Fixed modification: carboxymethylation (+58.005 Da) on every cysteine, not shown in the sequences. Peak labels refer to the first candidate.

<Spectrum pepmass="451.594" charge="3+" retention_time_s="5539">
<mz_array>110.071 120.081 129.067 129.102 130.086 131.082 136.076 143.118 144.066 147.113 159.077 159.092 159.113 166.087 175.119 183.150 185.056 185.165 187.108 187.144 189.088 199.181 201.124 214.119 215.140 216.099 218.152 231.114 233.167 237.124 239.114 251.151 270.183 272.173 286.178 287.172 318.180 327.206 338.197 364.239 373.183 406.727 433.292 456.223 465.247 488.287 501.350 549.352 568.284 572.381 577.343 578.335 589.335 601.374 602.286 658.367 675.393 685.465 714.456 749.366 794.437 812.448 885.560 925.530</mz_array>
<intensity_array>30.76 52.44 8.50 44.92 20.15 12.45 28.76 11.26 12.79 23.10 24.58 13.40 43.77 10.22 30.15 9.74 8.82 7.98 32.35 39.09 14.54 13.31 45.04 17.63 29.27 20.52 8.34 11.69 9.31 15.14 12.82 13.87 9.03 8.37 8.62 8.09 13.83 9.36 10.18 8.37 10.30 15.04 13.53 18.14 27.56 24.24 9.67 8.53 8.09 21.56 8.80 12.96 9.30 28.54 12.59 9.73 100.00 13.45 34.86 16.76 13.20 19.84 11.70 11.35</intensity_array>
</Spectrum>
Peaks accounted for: 147.113 y1, 131.082 y3²⁺, 318.180 y4, 465.247 y5, 578.335 y6, 675.393 y7, 338.197 y7²⁺, 812.448 y8, 406.727 y8²⁺, 925.530 y9, 159.077 b2, 216.099 b3, 129.102 y1-H2O, 130.086 y1-NH3, 187.108 y2-NH3, 658.367 y7-NH3, 589.335 y12-NH3²⁺, 214.119 int GGV, 270.183 int GVL, 327.206 int GGVL, 364.239 int LLH, 110.071 immonium H, 120.081 immonium F
Possible identities:
#1 TGGVLLHPIFGGGK, 99%
Modifications: none; Molecular formula: C63H101N17O16; Monoisotopic mass: 1351.7612 Da; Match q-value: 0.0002; Protein match: Transcription initiation factor TFIID subunit 2 (TAF2, Q6P1X5); Location: 409-422; Order taken from the database: T1-G2, V4-L5

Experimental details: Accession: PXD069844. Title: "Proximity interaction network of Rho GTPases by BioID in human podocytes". Species sampled: Homo sapiens. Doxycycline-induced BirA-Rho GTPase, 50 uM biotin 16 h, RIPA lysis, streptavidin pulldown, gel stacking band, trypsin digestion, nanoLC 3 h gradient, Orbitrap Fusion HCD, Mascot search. Protein digestion was performed with trypsin. Instrument = Orbitrap Fusion.